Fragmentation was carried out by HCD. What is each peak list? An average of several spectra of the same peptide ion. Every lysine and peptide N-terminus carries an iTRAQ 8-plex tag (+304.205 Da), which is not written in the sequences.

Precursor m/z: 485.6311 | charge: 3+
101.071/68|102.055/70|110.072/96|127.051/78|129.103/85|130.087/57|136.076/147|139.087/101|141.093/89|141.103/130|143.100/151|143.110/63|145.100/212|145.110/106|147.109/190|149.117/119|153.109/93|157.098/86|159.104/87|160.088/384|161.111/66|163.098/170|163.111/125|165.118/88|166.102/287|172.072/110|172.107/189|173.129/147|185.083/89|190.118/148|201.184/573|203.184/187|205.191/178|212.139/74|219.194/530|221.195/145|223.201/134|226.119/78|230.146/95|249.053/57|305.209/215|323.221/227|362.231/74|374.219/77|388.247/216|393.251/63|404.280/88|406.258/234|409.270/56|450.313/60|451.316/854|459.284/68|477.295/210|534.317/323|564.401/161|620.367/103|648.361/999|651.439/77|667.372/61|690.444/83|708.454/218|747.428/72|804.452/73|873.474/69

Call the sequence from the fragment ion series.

The 3+ precursor ion, m/z 485.6311, has neutral mass 1453.871 Da.

y series read C-terminus first; origin at water plus a proton (19.018):
y1 451.316: +432.298 = K(+304.21)
y2 564.401: +113.085 = L/I
y3 651.439: +87.038 = S
y4 708.454: +57.015 = G
From the final y ion to the whole peptide (MH+): 746.42 = residues not identified by this step

Here is the b series, read from the N-terminus and starting from a proton (1.007):
b1 406.258: +405.251 = T with the terminal +304.21
b2 477.295: +71.037 = A
b3 534.317: +57.022 = G
b4 648.361: +114.044 = N
b5 747.428: +99.067 = V
b6 804.452: +57.024 = G
From: last b ion; to: whole peptide (MH+ - H2O); difference: 632.42 = residues not identified by this step

matched_peptide = TAGNVGSLK; calculated_mass = 1453.871 Da. The ladders do not distinguish L from I.

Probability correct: 99%
Assignments: 451.316 = y1 +K; 564.401 = y2 +L; 651.439 = y3 +S; 708.454 = y4 +G; 406.258 = b1 +T; 477.295 = b2 +A; 534.317 = b3 +G; 648.361 = b4 +N; 747.428 = b5 +V; 804.452 = b6 +G; 690.444 = y4-H2O; 459.284 = b2-H2O; 873.474 = b7-H2O; 620.367 = a4; 305.209 = whole tag